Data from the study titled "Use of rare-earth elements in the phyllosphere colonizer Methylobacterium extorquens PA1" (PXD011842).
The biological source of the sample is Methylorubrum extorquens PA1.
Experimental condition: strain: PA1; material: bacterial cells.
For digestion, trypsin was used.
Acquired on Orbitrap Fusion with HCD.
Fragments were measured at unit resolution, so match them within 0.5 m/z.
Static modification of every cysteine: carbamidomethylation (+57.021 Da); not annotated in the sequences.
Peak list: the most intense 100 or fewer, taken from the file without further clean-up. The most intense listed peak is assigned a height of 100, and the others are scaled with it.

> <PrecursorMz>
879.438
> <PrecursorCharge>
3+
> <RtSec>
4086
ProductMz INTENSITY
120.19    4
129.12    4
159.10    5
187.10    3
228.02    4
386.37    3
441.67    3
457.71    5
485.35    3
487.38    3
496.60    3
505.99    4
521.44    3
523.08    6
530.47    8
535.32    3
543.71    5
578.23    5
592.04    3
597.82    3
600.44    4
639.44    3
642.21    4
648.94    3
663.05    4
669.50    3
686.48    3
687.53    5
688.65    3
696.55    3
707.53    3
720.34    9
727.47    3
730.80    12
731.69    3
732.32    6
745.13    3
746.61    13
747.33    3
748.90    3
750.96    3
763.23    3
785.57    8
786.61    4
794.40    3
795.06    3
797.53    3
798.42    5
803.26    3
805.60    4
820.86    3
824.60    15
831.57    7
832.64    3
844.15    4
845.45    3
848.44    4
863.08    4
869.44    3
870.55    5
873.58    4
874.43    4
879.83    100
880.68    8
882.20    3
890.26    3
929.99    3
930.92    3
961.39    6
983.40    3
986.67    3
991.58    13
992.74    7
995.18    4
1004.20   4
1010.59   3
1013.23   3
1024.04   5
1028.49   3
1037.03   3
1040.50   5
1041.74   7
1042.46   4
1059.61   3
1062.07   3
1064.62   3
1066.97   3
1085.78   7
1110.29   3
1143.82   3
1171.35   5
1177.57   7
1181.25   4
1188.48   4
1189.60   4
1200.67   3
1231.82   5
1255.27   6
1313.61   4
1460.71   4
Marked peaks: [(120.19, "immonium F"), (129.12, "y1-H2O"), (159.10, "immonium W"), (457.71, "b8²⁺"), (530.47, "y4"), (543.71, "b10²⁺"), (663.05, "y10²⁺"), (669.50, "b6-NH3"), (686.48, "b6"), (720.34, "y11²⁺"), (730.80, "b13²⁺"), (732.32, "y6"), (785.57, "b7"), (786.61, "b7 iso1"), (831.57, "y7"), (832.64, "y7 iso1"), (873.58, "parent-H2O³⁺"), (991.58, "y8"), (992.74, "y8 iso1"), (1010.59, "b9-H2O"), (1028.49, "b9"), (1062.07, "y18²⁺"), (1085.78, "b10"), (1177.57, "y9")]
Proposed peptide: IREDATVENGLNFWCVSDNLRK - very high, 99%
Theoretical neutral mass: 2635.2813 Da; Precursor neutral mass: 2635.292 Da